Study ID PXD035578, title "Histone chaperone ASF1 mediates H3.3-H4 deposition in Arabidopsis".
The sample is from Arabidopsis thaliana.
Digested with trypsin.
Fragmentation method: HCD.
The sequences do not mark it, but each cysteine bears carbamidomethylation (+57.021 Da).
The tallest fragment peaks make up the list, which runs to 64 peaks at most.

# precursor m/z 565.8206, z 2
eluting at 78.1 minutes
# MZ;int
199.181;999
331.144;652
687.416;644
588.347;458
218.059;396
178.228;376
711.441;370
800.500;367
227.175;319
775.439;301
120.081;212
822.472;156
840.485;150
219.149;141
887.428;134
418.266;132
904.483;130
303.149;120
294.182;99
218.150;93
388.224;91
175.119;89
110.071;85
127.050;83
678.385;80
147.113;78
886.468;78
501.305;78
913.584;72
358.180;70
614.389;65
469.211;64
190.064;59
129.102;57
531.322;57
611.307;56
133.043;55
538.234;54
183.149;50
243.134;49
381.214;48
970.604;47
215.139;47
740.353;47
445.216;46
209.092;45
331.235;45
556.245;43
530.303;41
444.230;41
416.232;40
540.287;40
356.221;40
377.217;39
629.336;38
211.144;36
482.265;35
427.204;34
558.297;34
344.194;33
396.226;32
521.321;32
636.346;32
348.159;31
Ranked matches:
  CGLIVGGLSVR, 99%
PTMs: only the fixed ones | Calculated monoisotopic mass: 1129.6278 Da | Precursor error: -1.0 ppm | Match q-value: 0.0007 | Stretches of unproven order: G7-V10
Fragment assignments: 133.043 (a1), 175.119 (y1), 190.064 (a2), 218.059 (b2), 303.149 (a3), 331.144 (b3), 344.194 (y3-NH3), 416.232 (a4), 444.230 (b4), 531.322 (y5), 588.347 (y6), 687.416 (y7), 800.500 (y8), 913.584 (y9), 970.604 (y10)
Further peaks fit a co-eluting peptide: LIEPLM(+15.99)SLAK [z=2] - 147.113 (y1), 218.150 (y2), 227.175 (b2), 331.235 (y3), 356.221 (b3), 418.266 (y4), 678.385 (y6), 775.439 (y7), 904.483 (y8)